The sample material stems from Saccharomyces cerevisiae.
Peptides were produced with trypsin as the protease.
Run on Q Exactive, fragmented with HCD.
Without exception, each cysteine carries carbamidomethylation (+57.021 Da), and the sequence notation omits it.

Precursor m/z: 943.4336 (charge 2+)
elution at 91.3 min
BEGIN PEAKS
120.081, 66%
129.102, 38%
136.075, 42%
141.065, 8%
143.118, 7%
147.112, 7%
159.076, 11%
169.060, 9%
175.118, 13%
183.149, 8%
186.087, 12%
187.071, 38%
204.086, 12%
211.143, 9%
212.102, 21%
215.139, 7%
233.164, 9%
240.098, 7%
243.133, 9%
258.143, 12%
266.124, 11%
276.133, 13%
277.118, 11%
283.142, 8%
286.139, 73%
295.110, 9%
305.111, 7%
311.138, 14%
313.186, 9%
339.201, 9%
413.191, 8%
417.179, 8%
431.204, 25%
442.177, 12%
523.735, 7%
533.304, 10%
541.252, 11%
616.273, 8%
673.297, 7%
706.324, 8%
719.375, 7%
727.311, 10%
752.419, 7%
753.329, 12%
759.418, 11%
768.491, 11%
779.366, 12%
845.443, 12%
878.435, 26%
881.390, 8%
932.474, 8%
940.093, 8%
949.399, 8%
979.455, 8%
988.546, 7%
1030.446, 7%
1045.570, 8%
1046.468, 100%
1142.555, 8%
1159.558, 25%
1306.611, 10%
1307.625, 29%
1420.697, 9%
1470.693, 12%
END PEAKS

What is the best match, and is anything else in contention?
GEVMYFLPNEFQHQF, probability 99%

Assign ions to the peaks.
{"120.081": "Imm-F", "136.075": "Imm-Y", "159.076": "a2", "169.060": "b2-H2O", "183.149": "internal-LP-CO", "187.071": "b2", "211.143": "internal-LP", "212.102": "internal-PN", "258.143": "a3", "266.124": "internal-QH", "276.133": "y2-H2O", "277.118": "y2-NH3", "283.142": "internal-YF-CO", "286.139": "b3", "295.110": "internal-MY", "311.138": "internal-YF", "413.191": "y3-H2O", "417.179": "b4", "431.204": "y3", "442.177": "internal-MYF", "523.735": "y8++", "541.252": "y4-H2O", "616.273": "internal-PNEFQ", "706.324": "y5", "727.311": "b6", "753.329": "internal-PNEFQH", "949.399": "y7", "1046.468": "y8", "1159.558": "y9", "1306.611": "y10"}

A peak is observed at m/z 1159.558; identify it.
m/z 1159.558 corresponds to y9, i.e. the last 9 residues (LPNEFQHQF), charge 1+.

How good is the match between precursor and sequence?
A theoretical m/z of 943.4325 puts the error at +1.1 ppm.